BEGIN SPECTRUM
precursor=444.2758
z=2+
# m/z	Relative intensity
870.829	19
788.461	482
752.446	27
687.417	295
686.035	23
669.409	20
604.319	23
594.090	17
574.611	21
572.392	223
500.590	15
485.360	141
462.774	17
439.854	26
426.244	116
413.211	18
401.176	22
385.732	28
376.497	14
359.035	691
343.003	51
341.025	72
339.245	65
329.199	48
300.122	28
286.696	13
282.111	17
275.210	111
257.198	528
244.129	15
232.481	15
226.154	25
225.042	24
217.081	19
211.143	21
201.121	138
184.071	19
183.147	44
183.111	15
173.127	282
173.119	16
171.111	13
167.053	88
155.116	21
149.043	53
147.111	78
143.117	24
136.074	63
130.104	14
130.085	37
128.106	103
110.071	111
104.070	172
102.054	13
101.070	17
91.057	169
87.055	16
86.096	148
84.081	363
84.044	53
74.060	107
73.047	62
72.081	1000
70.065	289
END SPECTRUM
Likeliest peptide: VTDSPIKK
ID confidence: 99%
Molecular formula: C39H70N10O13
Theoretical neutral mass: 886.5124 Da
Intensity explained: 66%
Bond coverage: 6 of 7
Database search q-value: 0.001
Protein match: Versican core protein (VCAN, P13611)
Residues: 2222-2229
Organism: Homo sapiens
Labelled peaks: imm(P) at 70.065 | imm(V) at 72.081 | imm(T) at 74.060 | imm(K-NH3) at 84.081 | imm(L/I) at 86.096 | y1-NH3 at 130.085 | y1 at 147.111 | a2 at 173.127 | b2-H2O at 183.111 | b2 at 201.121 | internal PI at 211.143 | internal TD at 217.081 | y2-H2O at 257.198 | y2 at 275.210 | internal DSP-H2O at 282.111 | y5(2+) at 286.696 | internal DSP at 300.122 | internal PIK at 339.245 | y7-H2O(2+) at 385.732 | internal TDSP at 401.176 | internal DSPI at 413.211 | y4 at 485.360 | y5 at 572.392 | y6-H2O at 669.409 | y6 at 687.417 | y7 at 788.461

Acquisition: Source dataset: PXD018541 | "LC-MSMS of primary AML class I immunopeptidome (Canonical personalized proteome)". The biological material was derived from Homo sapiens. Sample conditions: material: leukemic blasts; clinical group: acute myeloid leukemia; extract: MHC class I peptides. The spectra come from peptides that were not subjected to protease digestion. Spectrometer: Q Exactive HF.